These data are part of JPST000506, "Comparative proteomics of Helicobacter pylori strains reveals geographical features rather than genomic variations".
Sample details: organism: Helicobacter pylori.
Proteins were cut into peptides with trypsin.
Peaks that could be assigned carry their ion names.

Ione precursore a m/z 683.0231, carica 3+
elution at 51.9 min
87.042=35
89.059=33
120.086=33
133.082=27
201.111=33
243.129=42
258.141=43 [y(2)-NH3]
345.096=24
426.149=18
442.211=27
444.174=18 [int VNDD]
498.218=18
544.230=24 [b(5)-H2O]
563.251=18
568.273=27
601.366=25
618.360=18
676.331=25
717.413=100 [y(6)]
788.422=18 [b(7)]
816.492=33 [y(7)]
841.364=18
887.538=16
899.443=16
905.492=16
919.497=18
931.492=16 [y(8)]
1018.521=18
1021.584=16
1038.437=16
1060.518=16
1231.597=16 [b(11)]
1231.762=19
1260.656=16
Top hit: GDFLELLVNDDVVETIQK (possible, 60%); alternatively something else (possible, 40%)
Precursor neutral mass: 2046.047 Da